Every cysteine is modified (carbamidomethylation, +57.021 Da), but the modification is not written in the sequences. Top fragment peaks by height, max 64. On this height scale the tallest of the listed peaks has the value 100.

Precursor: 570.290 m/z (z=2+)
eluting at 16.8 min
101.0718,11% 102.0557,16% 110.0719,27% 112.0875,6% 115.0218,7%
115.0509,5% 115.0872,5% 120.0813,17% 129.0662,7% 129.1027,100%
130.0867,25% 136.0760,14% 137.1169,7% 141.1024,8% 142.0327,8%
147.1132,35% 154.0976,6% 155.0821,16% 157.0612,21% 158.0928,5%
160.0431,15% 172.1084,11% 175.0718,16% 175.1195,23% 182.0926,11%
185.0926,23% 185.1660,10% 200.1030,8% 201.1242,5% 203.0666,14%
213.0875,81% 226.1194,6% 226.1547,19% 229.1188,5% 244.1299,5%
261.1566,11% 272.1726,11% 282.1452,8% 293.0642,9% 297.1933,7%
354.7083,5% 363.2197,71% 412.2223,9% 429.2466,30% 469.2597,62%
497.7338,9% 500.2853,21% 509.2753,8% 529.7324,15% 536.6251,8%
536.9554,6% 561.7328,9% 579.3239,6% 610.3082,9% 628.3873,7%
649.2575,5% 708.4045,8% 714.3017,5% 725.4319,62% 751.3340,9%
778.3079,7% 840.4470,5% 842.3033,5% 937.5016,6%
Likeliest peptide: SDPDPKAPANK
Estimated confidence: confident
Modified residues: none | Chemical formula: C48H78N14O18 | Theoretical neutral mass: 1138.5619 Da | Intensity explained: 48% | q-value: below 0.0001 | Neutral mass: 1138.565 Da | Stretches of unproven order: S1-D2, P3-D4, P5-K6, P8-A9
Fragment annotation: y1-H2O (129.1027), y1-NH3 (130.0867), y1 (147.1132), a2 (175.0718), b2 (203.0666), y2-NH3 (244.1299), y2 (261.1566), int. PKA (297.1933), y7-NH3^2 (354.7083), y7^2 (363.2197), y4-NH3 (412.2223), y4 (429.2466), y9^2 (469.2597), y5 (500.2853), int. PDPKA (509.2753), int. PKAPAN (579.3239), y7-NH3 (708.4045), y7 (725.4319)

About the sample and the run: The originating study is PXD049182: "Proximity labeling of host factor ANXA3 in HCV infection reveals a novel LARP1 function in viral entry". Recorded for this sample: organism: Homo sapiens; hepatitis C virus; strain: Huh7.5; material: cell lysate streptavidin pull-down; extract: biotinylated proteins, streptavidin enrichment, in-gel trypsin digest. The sample was digested using trypsin. For these measurements the instrument was Q Exactive and fragmentation was done by HCD.